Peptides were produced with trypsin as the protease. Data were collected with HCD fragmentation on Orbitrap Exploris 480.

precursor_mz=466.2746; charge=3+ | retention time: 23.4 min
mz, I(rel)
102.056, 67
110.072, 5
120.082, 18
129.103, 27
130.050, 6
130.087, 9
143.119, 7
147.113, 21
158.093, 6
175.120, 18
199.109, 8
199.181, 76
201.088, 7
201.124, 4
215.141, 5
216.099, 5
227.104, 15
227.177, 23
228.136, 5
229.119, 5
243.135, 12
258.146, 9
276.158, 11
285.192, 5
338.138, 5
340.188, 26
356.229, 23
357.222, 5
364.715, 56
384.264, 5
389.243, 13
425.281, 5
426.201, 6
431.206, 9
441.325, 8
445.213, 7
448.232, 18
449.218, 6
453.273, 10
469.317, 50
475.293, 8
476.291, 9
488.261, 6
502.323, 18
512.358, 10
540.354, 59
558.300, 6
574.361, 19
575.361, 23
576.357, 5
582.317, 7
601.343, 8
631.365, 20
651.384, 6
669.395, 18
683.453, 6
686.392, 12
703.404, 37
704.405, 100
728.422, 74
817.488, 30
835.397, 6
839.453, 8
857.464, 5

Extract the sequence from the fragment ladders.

The precursor, m/z 466.2746 with charge state 3+, has neutral mass 1395.802 Da.

Take water plus a proton (19.018) as the start and read the y series from the C-terminus:
y1 147.113: +128.095 = K
y2 276.158: +129.045 = E
y3 389.243: +113.085 = L/I
y4 502.323: +113.080 = L/I
y5 631.365: +129.042 = E
y6 728.422: +97.057 = P
y7 857.464: +129.042 = E
MH+ exceeds the last y ion by 539.35, corresponding to a gap of unknown composition

b series, N-terminal end first, starting from the mass of a proton (1.007):
b? 285.192: +284.185 = a gap that fits K + R (order open)
b? 356.229: +71.037 = A
b? 469.317: +113.088 = L/I
b? 540.354: +71.037 = A
b? 669.395: +129.041 = E

What the steps support is <284.185>ALAEPELLEK; they leave the rest open. Mass does not tell L from I, so L stands for either.

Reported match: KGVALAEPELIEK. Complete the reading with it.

- KGV: calculated 284.185, observed 284.185
Whole peptide: calculated 1395.797 Da, measured 1395.802.

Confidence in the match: confident, 99%
Ions assigned:
ion	m/z
imm. E	102.056
y1-H2O	129.103
y1-NH3	130.087
y1	147.113
internal GVA	228.136
y2-H2O	258.146
y2	276.158
b3	285.192
internal PEL	340.188
b4	356.229
y6++	364.715
y3	389.243
internal PELI	453.273
b5	469.317
y4	502.323
a6	512.358
b6	540.354
internal PELIE	582.317
y5	631.365
b7-H2O	651.384
b7	669.395
y6	728.422
y7-H2O	839.453
y7	857.464